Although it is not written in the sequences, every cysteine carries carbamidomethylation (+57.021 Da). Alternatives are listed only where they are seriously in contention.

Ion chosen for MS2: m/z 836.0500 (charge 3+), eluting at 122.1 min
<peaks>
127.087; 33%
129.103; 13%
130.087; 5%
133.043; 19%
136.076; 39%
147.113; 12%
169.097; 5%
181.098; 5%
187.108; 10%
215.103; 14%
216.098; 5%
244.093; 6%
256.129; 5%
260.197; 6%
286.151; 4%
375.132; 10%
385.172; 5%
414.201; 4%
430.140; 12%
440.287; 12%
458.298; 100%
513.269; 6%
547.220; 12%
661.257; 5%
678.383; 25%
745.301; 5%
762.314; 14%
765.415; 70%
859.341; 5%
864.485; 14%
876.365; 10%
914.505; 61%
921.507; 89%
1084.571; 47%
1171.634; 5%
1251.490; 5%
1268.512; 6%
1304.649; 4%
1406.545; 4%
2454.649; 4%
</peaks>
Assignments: 147.11 [y1+]; 260.20 [y2+]; 458.30 [y4+]; 678.38 [y6+]; 765.42 [y7+]; 864.49 [y8+]; 921.51 [y9+]; 1084.57 [y10+]; 215.10 [b2+]; 375.13 [b3+]; 547.22 [b5+]; 661.26 [b6+]; 762.31 [b7+]; 129.10 [y1-H2O+]; 130.09 [y1-NH3+]; 440.29 [y4-H2O+]; 187.11 [a2+]; 216.10 [NT internal]; 286.15 [NK(+43.01) internal]; 133.04 [imm(C(cam))]; 136.08 [imm(Y)]
Suggested sequence: VDCTANTNTCNK(+43.01)YGVSGYPTLK
Reliability: 0.99
Modified residues: carbamylation on K12; Chemical formula: C104H164N30O38S2; Monoisotopic mass: 2505.1264 Da; Mass error: +0.7 ppm; Intensity explained: 73%; Bonds covered: 13 of 21; Protein: Protein disulfide-isomerase A3 (PDIA3, P30101); Residues: 83-104; Stretches of unproven order: V1-D2, T4-A5, N8-K12, G17-Y18, P19-T20

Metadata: The analysed material came from Homo sapiens. The sample: strain: HEK293T; material: cells; method: Q Exactive, data-dependent MS/MS. Digestion: trypsin. Acquired with HCD fragmentation.